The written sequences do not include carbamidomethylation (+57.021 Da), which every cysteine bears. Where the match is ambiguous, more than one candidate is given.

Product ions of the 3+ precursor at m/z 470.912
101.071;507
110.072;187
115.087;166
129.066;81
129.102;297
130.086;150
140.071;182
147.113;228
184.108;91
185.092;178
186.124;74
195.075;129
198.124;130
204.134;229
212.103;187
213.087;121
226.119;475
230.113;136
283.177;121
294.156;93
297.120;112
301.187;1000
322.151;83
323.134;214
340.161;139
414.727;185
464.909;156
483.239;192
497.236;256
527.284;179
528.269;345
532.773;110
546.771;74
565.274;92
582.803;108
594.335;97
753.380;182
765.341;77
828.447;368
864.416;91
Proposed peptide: QTQPQPHGHVPGK 0.99
PTMs: none
Source protein: IQ domain-containing protein N (IQCN, Q9H0B3)
Residues: 803-815
Species: Homo sapiens
Neutral mass: 1409.714 Da
Order taken from the database: Q1-T2, P4-Q5, P6-H7, G8-V10
Fragment assignments: a_1 at 101.071 | imm. H at 110.072 | y_1-H2O at 129.102 | y_1-NH3 at 130.086 | y_1 at 147.113 | y_2-H2O at 186.124 | QP-CO internal at 198.124 | y_2 at 204.134 | b_2-H2O at 212.103 | b_2-NH3 at 213.087 | QP internal at 226.119 | b_2 at 230.113 | y_3-H2O at 283.177 | GHV internal at 294.156 | y_3 at 301.187 | b_3-H2O at 340.161 | y_8^2+ at 414.727 | p-H2O^3+ at 464.909 | b_9-H2O^2+ at 497.236 | y_10^2+ at 527.284 | PHGHV internal at 528.269 | b_10-H2O^2+ at 546.771 | b_5-H2O at 565.274 | y_11-NH3^2+ at 582.803 | y_6 at 594.335 | y_8 at 828.447

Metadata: The sample analysed here came from Homo sapiens. Sample details: material: ejaculated spermatozoa. Proteins were cut into peptides with trypsin. Fragmentation was carried out by HCD.